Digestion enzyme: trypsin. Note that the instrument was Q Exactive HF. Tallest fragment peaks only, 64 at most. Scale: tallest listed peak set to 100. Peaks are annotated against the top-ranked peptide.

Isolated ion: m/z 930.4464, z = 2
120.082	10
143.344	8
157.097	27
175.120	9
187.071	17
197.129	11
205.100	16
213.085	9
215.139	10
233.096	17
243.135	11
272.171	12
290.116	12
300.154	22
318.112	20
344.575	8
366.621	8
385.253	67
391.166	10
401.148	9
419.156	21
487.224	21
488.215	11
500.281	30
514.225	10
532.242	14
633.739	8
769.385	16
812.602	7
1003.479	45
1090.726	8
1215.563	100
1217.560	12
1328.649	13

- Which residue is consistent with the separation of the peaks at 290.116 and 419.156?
  Measured gap 129.040 versus residue mass 129.043: a match to glutamate (E).

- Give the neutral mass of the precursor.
  1858.878 Da, where the mass equals 2 times (m/z − 1.00728).

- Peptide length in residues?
  A total of 17 residues.

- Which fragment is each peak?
  y11+ 1215.56, y3+ 385.25, y9+ 1003.48, y4+ 500.28, internal GEL 300.15, b4+ 419.16, internal MGE 318.11, internal GE 187.07, b2+ 233.10, y7+ 769.39, a2+ 205.10, b5+ 532.24, y12+ 1328.65, b3+ 290.12, y2+ 272.17, internal EL 243.14, internal EL-CO 215.14, a4+ 391.17, immonium F 120.08, b5-H2O+ 514.23, b4-H2O+ 401.15, y1+ 175.12, internal PD 213.09

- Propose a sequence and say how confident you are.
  {"TMGELLPDSFGPDDLPR": "99%"}

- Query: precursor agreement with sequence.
  Calc. m/z 930.4458, error +0.6 ppm.

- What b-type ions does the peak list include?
  b2, b3, b4 and b5.

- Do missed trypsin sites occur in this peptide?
  No.